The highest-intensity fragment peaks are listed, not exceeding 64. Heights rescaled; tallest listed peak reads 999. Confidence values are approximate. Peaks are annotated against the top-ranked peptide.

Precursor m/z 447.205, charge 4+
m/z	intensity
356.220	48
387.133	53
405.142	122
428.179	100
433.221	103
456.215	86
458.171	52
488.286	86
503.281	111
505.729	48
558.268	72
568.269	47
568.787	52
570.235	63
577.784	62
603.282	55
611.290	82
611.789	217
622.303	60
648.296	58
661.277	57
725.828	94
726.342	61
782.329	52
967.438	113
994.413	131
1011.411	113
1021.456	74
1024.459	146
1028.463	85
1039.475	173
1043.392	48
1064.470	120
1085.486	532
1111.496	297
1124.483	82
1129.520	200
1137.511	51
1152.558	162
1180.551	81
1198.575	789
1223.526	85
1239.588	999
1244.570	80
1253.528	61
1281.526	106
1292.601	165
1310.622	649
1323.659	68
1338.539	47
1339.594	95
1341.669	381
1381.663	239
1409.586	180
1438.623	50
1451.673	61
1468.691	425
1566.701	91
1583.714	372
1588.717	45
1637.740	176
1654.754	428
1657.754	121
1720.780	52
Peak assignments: 387.13 (b4-H2O), 405.14 (b4), 458.17 (b5-H2O), 503.28 (y4), 568.27 (y9-NH3++), 611.29 (y10-H2O++), 611.79 (y10-NH3++), 726.34 (y13-NH3++), 1021.46 (y8-H2O), 1039.48 (y8), 1152.56 (y9), 1239.59 (y10), 1292.60 (y11-H2O), 1310.62 (y11), 1381.66 (y12), 1451.67 (y13-NH3), 1468.69 (y13), 1566.70 (y14-NH3), 1583.71 (y14), 1637.74 (y15-NH3), 1654.75 (y15)
Best candidate: MADSAASLEQQLEQVK with a calcium ion in place of two protons (+37.947 Da); the site is not settled
Estimated probability: 90%
Organism: Homo sapiens | Observed mass: 1784.791 Da

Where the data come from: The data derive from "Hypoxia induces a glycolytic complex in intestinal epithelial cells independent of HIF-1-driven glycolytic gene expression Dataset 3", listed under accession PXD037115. Sampled organism(s): Homo sapiens. Sample details: strain: Caco-2; material: cells. The protein sample was treated with trypsin for digestion. Which instrument? Q Exactive. Fragment m/z values are singly charged equivalents where a charge could be assigned, and as recorded otherwise.